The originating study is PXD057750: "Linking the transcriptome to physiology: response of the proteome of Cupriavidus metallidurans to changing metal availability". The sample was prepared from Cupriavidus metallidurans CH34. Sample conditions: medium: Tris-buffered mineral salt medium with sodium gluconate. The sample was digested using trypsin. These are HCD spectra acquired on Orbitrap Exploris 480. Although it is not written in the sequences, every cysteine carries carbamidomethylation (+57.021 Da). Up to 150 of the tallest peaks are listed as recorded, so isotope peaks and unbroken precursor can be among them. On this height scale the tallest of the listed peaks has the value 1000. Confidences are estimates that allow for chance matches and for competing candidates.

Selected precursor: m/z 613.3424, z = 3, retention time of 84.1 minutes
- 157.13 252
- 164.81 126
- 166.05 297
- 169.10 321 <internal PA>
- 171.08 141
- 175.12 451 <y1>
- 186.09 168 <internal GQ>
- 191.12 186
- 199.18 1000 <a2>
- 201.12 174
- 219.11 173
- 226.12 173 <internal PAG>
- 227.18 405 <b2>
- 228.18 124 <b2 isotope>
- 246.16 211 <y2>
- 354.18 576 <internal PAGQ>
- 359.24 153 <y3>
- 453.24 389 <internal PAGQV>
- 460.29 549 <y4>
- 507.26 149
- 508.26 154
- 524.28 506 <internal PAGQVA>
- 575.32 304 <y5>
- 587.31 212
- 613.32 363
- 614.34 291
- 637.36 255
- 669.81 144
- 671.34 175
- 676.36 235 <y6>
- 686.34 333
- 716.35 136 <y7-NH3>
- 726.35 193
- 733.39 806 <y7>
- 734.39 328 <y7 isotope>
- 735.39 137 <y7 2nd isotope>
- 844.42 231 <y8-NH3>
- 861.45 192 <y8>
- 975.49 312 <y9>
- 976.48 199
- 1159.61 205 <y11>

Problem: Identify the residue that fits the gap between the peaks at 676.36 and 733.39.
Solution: The interval measures 57.03 and matches glycine (G), residue mass 57.02.

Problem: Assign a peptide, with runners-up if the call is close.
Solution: {"LLPAGQVALNQGTDTLAR": 0.99}

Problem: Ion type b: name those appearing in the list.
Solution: b2.

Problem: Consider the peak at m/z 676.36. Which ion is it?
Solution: m/z 676.36 is labelled y6, which refers to the last 6 residues (TDTLAR), charge 1+.